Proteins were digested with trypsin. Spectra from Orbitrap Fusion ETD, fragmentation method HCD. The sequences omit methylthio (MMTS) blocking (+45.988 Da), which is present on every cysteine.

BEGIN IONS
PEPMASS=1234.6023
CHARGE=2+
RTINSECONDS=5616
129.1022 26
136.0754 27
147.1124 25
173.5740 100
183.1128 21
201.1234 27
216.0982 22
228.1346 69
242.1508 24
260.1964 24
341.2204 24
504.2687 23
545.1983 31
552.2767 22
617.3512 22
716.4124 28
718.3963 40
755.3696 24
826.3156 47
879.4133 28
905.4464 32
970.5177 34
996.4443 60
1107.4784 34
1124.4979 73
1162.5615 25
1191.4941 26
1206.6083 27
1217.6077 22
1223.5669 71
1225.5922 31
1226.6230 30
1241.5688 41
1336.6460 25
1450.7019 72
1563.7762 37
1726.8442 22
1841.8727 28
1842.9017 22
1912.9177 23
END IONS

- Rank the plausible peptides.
  - AGVLSQADYLNLVQCETLEDLK (0.99)

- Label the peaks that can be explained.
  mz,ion
147.1124,y1
260.1964,y2
504.2687,y4
617.3512,y5
718.3963,y6
996.4443,y8
1124.4979,y9
1223.5669,y10
1336.6460,y11
1450.7019,y12
1563.7762,y13
1726.8442,y14
1841.8727,y15
1912.9177,y16
228.1346,b3
341.2204,b4
905.4464,b9
129.1022,y1-H2O
1107.4784,y9-NH3
1225.5922,parent-H2O++
183.1128,int(LS-H2O)
201.1234,int(LS)
216.0982,int(SQ)
136.0754,Y immonium

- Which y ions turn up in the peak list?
  y1, y2, y4, y5, y6, y8, y9, y10, y11, y12, y13, y14, y15 and y16.